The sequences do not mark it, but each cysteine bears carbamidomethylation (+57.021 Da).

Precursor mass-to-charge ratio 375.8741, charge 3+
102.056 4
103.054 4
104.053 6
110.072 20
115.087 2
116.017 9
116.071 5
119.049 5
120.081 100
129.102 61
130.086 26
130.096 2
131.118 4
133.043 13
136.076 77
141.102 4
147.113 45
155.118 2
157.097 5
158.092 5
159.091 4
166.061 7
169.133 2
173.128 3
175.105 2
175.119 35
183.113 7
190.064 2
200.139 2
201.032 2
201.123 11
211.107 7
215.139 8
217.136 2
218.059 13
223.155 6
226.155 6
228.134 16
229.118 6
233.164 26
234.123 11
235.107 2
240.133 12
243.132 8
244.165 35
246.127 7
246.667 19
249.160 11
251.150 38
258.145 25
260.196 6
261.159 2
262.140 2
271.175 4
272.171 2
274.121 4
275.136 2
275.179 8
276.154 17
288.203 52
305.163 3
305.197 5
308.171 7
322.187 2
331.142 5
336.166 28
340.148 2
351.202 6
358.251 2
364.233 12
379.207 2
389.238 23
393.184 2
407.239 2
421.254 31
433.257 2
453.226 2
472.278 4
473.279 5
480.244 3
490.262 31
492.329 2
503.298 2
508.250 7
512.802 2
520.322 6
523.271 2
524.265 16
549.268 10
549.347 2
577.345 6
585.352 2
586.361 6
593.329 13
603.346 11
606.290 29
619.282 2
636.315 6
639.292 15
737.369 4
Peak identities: {"y1": 147.11, "y2": 276.15, "y3": 389.24, "y4": 549.27, "y4²⁺": 275.14, "y5": 606.29, "b2": 251.15, "b3": 364.23, "b4": 421.25, "b5": 520.32, "b6": 577.35, "b7": 737.37, "y1-H2O": 129.10, "y1-NH3": 130.09, "y2-H2O": 258.15, "a2": 223.16, "a5": 492.33, "a6": 549.35, "internal HLG": 308.17, "internal GCL": 331.14, "internal HLGV": 407.24, "Imm-E": 102.06, "Imm-H": 110.07, "Imm-C(cam)": 133.04}
Top candidate: LHLGVGCLEK
Probability correct: 99%
Other contenders: -
Molecular formula: C49H84N14O14S; Calculated monoisotopic mass: 1124.6012 Da; Error: -0.7 ppm; Protein match: CD180 antigen (CD180, Q99467); Protein positions: 359-368; Taxon: Homo sapiens; Measured neutral mass: 1124.600 Da; Stretches of unproven order: L1-H2

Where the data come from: The sample analysed here came from Homo sapiens. The sample: material: tumor tissue; clinical group: papillary craniopharyngioma. Peptides were produced with trypsin as the protease. Tandem mass spectra were obtained on Q Exactive Plus by means of HCD fragmentation.